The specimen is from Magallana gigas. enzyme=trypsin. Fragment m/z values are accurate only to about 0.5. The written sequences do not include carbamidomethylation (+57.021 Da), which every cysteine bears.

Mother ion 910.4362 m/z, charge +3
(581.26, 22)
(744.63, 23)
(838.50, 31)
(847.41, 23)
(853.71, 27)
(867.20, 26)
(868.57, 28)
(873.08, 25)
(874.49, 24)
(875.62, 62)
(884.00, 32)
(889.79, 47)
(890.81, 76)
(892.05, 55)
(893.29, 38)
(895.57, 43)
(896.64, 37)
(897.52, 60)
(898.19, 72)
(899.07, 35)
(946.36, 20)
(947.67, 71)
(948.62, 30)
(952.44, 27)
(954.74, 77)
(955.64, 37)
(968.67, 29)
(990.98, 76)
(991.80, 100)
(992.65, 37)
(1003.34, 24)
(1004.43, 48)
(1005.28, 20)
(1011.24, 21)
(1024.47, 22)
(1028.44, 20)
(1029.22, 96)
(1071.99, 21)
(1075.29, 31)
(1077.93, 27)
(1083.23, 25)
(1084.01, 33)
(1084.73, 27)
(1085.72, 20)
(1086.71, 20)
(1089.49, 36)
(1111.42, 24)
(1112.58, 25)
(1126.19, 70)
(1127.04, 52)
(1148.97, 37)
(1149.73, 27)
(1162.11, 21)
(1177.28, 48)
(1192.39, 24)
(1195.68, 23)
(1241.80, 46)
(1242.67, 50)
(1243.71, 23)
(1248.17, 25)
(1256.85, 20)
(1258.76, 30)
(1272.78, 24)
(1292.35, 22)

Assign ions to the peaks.
581.26 is y5, 838.50 is y7, 1024.47 is y8, 1111.42 is y9, 1242.67 is y10, 1086.71 is y18²⁺, 744.63 is b13²⁺, 853.71 is b15²⁺, 946.36 is b16²⁺, 1011.24 is b17²⁺, 1075.29 is b18²⁺, 1148.97 is b19²⁺, 1177.28 is b20²⁺, 1241.80 is b21²⁺, 1292.35 is b22²⁺

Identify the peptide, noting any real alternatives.
1) TLLDDPQKFGQMLMSWEQFGETK, probability 99%

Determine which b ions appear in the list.
b13, b15, b16, b17, b18, b19, b20, b21 and b22.

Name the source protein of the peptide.
peptidyl-tRNA hydrolase (CGI_10003857, K1QII7), residues 116 to 138 (other genes whose proteins hold it: 1).